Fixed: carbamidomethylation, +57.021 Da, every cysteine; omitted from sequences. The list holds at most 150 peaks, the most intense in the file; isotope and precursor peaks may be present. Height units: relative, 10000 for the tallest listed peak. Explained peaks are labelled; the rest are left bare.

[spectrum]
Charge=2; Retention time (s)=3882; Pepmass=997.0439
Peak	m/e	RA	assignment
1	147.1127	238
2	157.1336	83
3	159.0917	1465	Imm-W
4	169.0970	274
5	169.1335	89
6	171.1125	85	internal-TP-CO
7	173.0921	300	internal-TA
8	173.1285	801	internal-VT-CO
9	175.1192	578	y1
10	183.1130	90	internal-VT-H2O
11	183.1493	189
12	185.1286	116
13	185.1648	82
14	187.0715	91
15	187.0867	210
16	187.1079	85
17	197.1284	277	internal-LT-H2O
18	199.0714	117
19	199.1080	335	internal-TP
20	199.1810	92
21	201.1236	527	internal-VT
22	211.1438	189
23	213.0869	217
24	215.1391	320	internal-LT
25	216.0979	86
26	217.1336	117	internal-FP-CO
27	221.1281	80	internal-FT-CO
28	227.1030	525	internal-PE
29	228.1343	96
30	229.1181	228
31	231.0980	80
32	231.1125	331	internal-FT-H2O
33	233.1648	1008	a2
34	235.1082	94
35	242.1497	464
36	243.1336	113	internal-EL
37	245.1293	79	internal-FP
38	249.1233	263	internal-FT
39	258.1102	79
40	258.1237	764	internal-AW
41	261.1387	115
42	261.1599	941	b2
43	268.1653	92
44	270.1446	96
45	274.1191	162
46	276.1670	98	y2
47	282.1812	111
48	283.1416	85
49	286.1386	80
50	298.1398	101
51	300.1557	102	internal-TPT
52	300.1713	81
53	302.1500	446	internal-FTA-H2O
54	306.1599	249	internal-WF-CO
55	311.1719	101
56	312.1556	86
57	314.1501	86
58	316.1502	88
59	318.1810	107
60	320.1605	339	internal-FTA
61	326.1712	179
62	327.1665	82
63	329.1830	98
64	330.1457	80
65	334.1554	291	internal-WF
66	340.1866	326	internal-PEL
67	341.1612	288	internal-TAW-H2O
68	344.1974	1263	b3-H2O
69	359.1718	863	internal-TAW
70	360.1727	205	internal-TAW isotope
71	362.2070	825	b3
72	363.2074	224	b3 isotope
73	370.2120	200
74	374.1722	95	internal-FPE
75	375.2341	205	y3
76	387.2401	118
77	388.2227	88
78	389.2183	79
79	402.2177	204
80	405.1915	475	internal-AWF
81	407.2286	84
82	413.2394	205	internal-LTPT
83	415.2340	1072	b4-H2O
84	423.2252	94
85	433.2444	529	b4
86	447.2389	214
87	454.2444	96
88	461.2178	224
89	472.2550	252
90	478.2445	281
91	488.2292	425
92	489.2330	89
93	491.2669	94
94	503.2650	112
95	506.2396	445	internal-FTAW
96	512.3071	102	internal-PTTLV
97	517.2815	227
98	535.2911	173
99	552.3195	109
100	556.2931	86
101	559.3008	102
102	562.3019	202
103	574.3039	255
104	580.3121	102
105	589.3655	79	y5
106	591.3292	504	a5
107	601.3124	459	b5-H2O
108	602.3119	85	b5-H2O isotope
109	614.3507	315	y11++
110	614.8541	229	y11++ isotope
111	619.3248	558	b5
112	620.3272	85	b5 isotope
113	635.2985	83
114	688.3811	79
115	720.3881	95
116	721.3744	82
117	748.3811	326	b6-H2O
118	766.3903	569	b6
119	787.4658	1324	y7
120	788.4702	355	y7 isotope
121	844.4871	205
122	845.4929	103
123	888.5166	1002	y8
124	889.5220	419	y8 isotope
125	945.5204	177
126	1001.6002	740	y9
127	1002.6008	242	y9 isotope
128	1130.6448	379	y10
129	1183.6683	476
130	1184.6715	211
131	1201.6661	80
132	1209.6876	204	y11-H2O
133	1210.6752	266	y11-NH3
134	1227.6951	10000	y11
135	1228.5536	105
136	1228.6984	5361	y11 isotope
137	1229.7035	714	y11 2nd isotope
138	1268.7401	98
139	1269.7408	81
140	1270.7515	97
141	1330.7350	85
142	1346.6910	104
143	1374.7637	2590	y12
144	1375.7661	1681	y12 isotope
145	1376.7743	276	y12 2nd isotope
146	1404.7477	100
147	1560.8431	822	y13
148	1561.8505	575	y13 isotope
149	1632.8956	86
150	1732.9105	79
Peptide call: LFTAWFPELTPTTLVTR
Reliability: firm
Competing matches: -
Precursor mass error: +0.6 ppm | Matched intensity: 81% | Backbone bonds with an ion: 13 of 16 | Measured neutral mass: 1992.073 Da | Order not fixed by the main ion series: L1-F2, P11-T12, T13-L14

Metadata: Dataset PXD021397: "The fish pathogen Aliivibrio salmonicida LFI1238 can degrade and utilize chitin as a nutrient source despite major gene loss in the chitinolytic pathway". Sample from Aliivibrio salmonicida LFI1238. Sample conditions: strain: LFI1238; medium: minimal medium with 1% beta-chitin as sole carbon source; time: mid-exponential phase. Digested with trypsin. Fragmentation: HCD; instrument: Q Exactive.